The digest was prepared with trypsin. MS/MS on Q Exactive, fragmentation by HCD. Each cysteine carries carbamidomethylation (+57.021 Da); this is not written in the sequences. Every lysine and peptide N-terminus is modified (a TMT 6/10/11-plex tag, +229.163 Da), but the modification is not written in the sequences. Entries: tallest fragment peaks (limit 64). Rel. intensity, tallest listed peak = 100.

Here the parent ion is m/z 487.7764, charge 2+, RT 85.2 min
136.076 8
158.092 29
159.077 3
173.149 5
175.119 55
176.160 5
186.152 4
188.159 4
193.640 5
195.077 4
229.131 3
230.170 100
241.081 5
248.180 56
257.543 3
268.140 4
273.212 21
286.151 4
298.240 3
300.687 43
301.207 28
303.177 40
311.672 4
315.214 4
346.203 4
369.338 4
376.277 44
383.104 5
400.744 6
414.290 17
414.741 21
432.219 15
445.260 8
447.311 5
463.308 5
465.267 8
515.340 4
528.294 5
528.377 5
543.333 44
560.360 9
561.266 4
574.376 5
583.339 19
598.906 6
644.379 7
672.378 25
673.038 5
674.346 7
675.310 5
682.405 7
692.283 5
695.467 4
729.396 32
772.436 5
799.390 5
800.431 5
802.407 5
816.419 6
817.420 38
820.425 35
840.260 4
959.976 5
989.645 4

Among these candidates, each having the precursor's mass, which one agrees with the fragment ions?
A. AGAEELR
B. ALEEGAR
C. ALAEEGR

Result: B, ALEEGAR. Matching the b and y ions to the spectrum gives 4 for A, 11 for B and 6 for C.

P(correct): 0.99
Matched peaks:
175.119,y1+
303.177,y3+
432.219,y4+
561.266,y5+
674.346,y6+
301.207,b1+
414.290,b2+
543.333,b3+
672.378,b4+
729.396,b5+
800.431,b6+
158.092,y1-NH3+
229.131,y2-NH3+
286.151,y3-NH3+
273.212,a1+
515.340,a3+
644.379,a4+
772.436,a6+
230.170,cleaved tag